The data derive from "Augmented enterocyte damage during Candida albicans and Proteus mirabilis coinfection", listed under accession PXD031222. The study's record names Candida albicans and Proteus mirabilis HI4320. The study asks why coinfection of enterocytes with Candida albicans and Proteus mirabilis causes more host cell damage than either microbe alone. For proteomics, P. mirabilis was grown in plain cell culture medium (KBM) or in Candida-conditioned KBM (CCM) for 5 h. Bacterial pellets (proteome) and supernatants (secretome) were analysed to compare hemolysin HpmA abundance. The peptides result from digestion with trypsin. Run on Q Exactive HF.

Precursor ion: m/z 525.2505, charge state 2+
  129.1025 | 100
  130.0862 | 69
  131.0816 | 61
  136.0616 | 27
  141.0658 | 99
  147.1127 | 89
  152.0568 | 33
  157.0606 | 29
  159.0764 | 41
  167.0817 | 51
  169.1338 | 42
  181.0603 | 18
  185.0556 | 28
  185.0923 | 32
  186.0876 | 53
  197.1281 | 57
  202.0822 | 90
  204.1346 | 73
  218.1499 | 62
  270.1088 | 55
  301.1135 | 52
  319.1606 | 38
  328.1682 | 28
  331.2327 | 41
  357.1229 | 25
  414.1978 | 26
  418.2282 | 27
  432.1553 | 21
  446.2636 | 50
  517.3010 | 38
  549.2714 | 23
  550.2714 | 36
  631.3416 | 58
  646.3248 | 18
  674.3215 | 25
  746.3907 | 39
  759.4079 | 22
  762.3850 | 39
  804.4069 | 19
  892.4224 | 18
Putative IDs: {"GTEMNADLAK": "99%"}
Elemental formula: C42H72N12O17S; Error: +0.5 ppm; Protein match: Protease (degQ, B4EXL6); Protein positions: 278-287; Organism: Proteus mirabilis; Neutral mass: 1048.486 Da; Order not fixed by the main ion series: G1-T2
Assigned peaks: y1 147.1127 | y2 218.1499 | y3 331.2327 | y4 446.2636 | y5 517.3010 | y6 631.3416 | y7 762.3850 | b2 159.0764 | y1-H2O 129.1025 | y1-NH3 130.0862 | b2-H2O 141.0658 | b3-H2O 270.1088 | a2 131.0816 | int(NA) 186.0876 | int(NAD) 301.1135 | int(NADL) 414.1978 | int(MNAD) 432.1553